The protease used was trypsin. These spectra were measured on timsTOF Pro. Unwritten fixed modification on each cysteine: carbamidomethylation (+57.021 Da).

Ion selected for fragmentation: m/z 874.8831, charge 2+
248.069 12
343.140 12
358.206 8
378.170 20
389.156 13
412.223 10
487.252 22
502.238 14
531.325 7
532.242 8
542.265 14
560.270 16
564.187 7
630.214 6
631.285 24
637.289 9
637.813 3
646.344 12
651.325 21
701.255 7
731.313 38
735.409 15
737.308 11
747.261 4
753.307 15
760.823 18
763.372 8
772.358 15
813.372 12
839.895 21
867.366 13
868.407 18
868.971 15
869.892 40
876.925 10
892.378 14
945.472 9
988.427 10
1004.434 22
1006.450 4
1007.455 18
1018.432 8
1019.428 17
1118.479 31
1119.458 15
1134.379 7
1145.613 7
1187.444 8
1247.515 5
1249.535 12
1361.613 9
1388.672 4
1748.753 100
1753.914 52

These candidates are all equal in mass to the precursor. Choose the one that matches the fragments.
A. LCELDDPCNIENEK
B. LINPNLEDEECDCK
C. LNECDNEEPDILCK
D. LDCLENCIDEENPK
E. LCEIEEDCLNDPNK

D, LDCLENCIDEENPK. How many b and y ions does each candidate match? 3 for A, 0 for B, 1 for C, 11 for D and 1 for E.

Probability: 0.90
Peak assignments:
358.206  y3
389.156  b3
487.252  y4
502.238  b4
631.285  b5
731.313  y6
760.823  y12(2+)
1004.434  y8
1018.432  b8
1118.479  y9
1247.515  y10
1748.753  p